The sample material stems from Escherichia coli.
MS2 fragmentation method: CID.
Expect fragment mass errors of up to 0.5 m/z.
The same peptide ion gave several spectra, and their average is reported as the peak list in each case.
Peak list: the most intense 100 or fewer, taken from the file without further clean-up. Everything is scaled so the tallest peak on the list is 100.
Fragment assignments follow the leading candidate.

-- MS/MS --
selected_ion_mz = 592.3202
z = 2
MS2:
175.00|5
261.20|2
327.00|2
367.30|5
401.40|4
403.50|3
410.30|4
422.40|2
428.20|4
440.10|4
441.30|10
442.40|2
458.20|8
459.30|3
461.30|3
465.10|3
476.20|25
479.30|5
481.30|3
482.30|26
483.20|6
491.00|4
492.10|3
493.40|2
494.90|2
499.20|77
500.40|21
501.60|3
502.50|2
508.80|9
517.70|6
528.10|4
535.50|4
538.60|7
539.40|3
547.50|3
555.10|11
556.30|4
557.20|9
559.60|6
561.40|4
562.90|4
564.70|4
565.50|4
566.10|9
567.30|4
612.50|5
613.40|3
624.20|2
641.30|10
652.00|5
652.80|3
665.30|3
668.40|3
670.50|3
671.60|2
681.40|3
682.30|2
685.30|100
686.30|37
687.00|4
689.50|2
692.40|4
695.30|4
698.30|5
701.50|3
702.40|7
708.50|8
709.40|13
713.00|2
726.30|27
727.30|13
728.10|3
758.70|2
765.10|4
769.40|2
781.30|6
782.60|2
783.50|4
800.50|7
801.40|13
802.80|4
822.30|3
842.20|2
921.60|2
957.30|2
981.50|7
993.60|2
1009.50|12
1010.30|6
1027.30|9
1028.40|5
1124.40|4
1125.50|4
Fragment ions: y1 = 175.00, y3 = 458.20, y5 = 685.30, y9 = 1027.30, b5 = 499.20, b7 = 726.30, b9 = 1009.50, b5-NH3 = 482.30, b7-NH3 = 709.40, a7 = 698.30, a9 = 981.50, y3+i = 459.30, b5-NH3+i = 483.20, b5+i = 500.40, y5+i = 686.30, b7+i = 727.30, y9+i = 1028.40
Top candidate: RGGLDINPWR (prob. 0.99)
Mods: none | Formula: C52H82N18O14 | Protein's organism: Escherichia coli | Order not fixed by the main ion series: G2-D5, I6-N7, P8-W9